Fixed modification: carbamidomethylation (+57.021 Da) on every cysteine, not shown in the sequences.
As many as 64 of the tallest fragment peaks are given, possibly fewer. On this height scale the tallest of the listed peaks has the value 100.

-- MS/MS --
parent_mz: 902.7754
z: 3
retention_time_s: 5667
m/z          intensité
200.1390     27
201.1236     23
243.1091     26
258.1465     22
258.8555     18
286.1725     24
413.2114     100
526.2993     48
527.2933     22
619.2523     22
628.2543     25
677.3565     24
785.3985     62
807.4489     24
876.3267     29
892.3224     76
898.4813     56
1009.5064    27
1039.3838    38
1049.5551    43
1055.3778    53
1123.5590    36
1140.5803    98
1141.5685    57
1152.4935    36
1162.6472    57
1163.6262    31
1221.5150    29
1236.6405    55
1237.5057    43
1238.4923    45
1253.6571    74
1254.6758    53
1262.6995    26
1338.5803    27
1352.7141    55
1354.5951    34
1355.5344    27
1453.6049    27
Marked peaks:
413.2114: y(3) +HEK
526.2993: y(4) +L
785.3985: y(6) +CV
898.4813: y(7) +L
1140.5803: y(9) +NQ
1253.6571: y(10) +L
1352.7141: y(11) +V
892.3224: b(7)
1055.3778: b(8) +Y
628.2543: b(10)++ +LS
1354.5951: b(11) +V
258.1465: y(2)-H2O
1009.5064: y(8)-NH3
1123.5590: y(9)-NH3
1236.6405: y(10)-NH3
1237.5057: b(10)-H2O
1238.4923: b(10)-NH3
619.2523: b(10)-H2O++
201.1236: internal LS
243.1091: internal NQ
286.1725: internal SVV
Ranking:
1) RM[Oxidation]P[Oxidation]CAEDYLSVVLNQLCVLHEK [35%]
2) other [65%]
Precursor neutral mass: 2705.304 Da

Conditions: In terms of species, the sample is from Homo sapiens. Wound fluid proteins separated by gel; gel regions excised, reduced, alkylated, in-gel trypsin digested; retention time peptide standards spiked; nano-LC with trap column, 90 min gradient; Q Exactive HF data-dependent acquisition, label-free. Sample conditions: material: wound fluid; clinical group: fingertip amputation wound; treatment: silicone finger cap. The digesting enzyme was trypsin. Measurements were performed with Q Exactive HF as the instrument.